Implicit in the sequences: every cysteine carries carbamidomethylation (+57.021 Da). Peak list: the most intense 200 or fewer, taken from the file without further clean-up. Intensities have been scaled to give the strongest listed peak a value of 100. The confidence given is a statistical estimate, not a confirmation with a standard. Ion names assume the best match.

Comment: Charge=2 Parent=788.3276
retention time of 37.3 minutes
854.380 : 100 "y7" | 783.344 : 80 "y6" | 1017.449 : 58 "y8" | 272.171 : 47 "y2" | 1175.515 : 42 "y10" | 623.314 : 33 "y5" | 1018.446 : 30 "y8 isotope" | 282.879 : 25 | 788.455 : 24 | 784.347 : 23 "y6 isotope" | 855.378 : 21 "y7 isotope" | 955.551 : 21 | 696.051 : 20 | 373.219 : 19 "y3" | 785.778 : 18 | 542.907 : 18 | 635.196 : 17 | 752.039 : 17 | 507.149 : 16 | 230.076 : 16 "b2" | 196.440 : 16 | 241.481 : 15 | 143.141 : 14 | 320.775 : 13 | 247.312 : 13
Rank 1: DNGNGTYACSYTPR
How sure: near certain, 99%
Not ruled out: none
Modified residues: only the fixed ones; Molecular formula: C64H94N20O25S; Error: -0.8 ppm; Matched intensity: 65%; Backbone bonds with an ion: 8 of 13; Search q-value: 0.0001; From protein: Filamin A (flna, A0A671TIY6); Location: 767-780

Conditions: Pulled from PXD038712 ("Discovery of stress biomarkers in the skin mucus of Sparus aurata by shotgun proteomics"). Organism: Sparus aurata. Protease for the digest: trypsin. Spectra from Q Exactive.